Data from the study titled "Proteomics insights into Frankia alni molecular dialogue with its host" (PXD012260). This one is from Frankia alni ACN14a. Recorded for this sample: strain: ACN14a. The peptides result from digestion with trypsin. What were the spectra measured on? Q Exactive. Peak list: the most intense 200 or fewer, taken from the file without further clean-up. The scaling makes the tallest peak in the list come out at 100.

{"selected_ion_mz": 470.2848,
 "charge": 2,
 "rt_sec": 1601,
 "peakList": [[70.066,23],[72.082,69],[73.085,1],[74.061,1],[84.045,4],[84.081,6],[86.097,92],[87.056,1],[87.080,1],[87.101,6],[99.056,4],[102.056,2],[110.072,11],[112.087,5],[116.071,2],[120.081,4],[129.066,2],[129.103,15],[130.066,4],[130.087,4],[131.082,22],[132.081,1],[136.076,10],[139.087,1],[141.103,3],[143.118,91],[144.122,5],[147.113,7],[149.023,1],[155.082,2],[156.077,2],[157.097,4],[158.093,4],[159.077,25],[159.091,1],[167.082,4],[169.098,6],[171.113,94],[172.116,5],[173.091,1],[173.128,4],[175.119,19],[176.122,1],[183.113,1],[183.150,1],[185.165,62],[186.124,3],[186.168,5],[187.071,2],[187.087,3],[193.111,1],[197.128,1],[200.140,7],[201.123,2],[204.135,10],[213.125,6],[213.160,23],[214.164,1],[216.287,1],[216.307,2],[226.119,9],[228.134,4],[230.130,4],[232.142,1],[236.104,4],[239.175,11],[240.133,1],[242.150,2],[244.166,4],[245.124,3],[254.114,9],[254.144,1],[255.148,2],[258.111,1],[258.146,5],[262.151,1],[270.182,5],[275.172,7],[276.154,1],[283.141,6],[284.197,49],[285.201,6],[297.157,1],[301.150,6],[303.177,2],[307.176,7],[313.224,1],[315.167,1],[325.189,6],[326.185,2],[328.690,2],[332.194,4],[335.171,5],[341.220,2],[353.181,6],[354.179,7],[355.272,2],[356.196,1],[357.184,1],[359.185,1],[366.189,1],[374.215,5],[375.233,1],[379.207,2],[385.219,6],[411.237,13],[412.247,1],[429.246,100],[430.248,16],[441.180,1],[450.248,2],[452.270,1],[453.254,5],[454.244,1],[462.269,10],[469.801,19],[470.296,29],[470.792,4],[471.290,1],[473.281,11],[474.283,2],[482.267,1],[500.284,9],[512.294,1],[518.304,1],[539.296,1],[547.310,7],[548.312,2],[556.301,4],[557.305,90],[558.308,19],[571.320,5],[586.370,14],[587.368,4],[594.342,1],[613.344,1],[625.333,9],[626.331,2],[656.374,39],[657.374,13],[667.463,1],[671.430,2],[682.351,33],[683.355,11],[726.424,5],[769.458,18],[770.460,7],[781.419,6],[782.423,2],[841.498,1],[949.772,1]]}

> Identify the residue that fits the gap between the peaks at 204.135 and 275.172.
The difference is 71.037, which corresponds to alanine (A), residue mass 71.037.

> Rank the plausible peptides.
AVLVGAPGAGK
Conf.: firm, 99%
Also possible: none

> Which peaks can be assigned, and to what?
y1 147.113 | y2 204.135 | y3 275.172 | y4 332.194 | y5 429.246 | y6 500.284 | y7 557.305 | y8 656.374 | y8^2+ 328.690 | y9 769.458 | b2 171.113 | b3 284.197 | y1-H2O 129.103 | y1-NH3 130.087 | y2-H2O 186.124 | y3-NH3 258.146 | y4-NH3 315.167 | a2 143.118 | int. GA 129.066 | int. AP-CO 141.103 | int. PG 155.082 | int. VG 157.097 | int. AP 169.098 | int. VL-CO 185.165 | int. VL 213.160 | int. GAP 226.119 | int. VGA 228.134 | int. LVG 270.182 | int. GAPG 283.141 | int. APGA 297.157 | int. VGAP 325.189 | int. LVGA 341.220 | immonium P 70.066 | immonium V 72.082 | immonium K-NH3 84.081 | immonium L/I 86.097 | immonium V M+1 73.085 | immonium L/I M+1 87.101 | a2 M+1 144.122 | b2 M+1 172.116 | int. VL-CO M+1 186.168 | int. VL M+1 214.164 | b3 M+1 285.201 | y5 M+1 430.248 | y7 M+1 558.308 | y8 M+1 657.374 | y9 M+1 770.460

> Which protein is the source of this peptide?
Shikimate kinase (aroK, Q0RF71), residues 15 to 25.

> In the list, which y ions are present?
y1, y2, y3, y4, y5, y6, y7, y8 and y9.